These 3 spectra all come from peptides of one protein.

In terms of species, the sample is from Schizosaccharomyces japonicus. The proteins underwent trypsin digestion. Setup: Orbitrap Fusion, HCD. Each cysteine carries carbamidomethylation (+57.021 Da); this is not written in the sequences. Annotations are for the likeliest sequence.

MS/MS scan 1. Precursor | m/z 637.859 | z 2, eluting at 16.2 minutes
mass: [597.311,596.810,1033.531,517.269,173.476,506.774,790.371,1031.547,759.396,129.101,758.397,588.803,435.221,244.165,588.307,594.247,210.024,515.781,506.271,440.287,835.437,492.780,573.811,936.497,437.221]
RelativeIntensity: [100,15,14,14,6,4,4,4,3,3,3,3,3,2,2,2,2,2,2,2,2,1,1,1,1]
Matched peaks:
  244.165 y2
  1033.531 y9
  517.269 y9++
  573.811 y10++
  440.287 b4
  835.437 b7
  1031.547 b9
  129.101 y1-H2O
First choice: KIPTEHEPVPK
Estimated confidence: confident
Close rivals: none found

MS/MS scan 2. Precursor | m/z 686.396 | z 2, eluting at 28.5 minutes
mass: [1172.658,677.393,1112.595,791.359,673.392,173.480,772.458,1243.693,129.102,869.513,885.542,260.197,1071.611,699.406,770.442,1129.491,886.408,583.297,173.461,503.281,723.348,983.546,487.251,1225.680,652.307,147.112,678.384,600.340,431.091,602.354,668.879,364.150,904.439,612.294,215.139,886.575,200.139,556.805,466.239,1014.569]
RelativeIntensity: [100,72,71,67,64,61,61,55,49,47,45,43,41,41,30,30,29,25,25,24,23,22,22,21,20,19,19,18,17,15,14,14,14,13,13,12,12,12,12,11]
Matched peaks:
  147.112 y1
  260.197 y2
  503.281 y4
  602.354 y5
  673.392 y6
  772.458 y7
  885.542 y8
  1071.611 y10
  1172.658 y11
  1243.693 y12
  200.139 b2
  487.251 b5
  600.340 b6
  699.406 b7
  770.442 b8
  869.513 b9
  983.546 b10
  1112.595 b11
  556.805 b11++
  1225.680 b12
  129.102 y1-H2O
  677.393 p-H2O++
First choice: KATGEIVAVNEIK
Estimated confidence: confident
Close rivals: none found

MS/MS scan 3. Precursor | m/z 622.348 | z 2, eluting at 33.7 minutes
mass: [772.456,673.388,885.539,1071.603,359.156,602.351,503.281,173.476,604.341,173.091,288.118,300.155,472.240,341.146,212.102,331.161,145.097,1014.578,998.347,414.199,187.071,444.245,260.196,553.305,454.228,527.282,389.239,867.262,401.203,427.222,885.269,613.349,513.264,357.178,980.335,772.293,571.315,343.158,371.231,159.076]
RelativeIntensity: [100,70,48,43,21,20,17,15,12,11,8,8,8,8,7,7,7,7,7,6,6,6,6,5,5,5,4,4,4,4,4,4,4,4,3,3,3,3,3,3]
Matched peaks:
  260.196 y2
  389.239 y3
  503.281 y4
  602.351 y5
  673.388 y6
  772.456 y7
  885.539 y8
  1014.578 y9
  1071.603 y10
  173.091 b2
  359.156 b4
  472.240 b5
  371.231 y3-H2O
  212.102 b3-H2O
  341.146 b4-H2O
  454.228 b5-H2O
  145.097 a2
  331.161 a4
  444.245 a5
  159.076 internal TG
  187.071 internal GE
  288.118 internal TGE
  300.155 internal GEI
  343.158 internal VNE
  357.178 internal NEI
  401.203 internal TGEI
  414.199 internal AVNE
First choice: ATGEIVAVNEIK
Estimated confidence: confident
Close rivals: none found

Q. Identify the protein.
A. 60S ribosomal protein L20 (rpl20Aa, B6K219).

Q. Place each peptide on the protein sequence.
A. KIPTEHEPVPK (12-22), KATGEIVAVNEIK (52-64), ATGEIVAVNEIK (53-64).

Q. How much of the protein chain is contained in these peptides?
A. Of the 171 residues in the protein, the peptides cover 24, or 14%.